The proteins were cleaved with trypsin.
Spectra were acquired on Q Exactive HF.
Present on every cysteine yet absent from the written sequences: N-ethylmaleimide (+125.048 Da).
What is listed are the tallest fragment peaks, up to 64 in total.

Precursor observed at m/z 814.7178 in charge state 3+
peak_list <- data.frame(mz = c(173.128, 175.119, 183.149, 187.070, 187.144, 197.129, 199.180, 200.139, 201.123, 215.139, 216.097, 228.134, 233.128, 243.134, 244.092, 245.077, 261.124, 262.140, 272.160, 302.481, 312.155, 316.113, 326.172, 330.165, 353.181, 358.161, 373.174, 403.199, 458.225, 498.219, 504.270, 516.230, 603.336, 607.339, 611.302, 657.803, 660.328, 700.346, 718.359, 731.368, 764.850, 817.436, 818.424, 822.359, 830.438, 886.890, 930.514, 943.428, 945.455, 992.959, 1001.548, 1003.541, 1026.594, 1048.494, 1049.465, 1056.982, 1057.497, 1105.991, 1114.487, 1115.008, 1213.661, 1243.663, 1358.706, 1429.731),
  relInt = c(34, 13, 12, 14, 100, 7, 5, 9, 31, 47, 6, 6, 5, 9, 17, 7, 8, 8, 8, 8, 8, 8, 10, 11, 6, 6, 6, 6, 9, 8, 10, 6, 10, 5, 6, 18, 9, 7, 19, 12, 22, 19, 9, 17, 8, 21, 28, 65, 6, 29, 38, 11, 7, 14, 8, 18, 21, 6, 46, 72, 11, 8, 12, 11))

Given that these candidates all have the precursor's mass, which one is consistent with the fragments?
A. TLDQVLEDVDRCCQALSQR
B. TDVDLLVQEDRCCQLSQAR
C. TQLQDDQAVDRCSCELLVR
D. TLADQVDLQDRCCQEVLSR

The answer is A.

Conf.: 99%
Explained peaks: y1 175.12; y9(2+) 657.80; y11(2+) 764.85; y12(2+) 822.36; y13(2+) 886.89; y14(2+) 943.43; y15(2+) 992.96; y16(2+) 1056.98; b2 215.14; b3 330.17; b4 458.23; y17-NH3(2+) 1105.99; b2-H2O 197.13; b3-H2O 312.16; a2 187.14; internal-LS-CO 173.13; internal-QV-CO 200.14; internal-LS 201.12; internal-SQ 216.10; internal-QV 228.13; internal-LE 243.13; internal-DQ 244.09; internal-ED 245.08; internal-ALS 272.16; internal-LED 358.16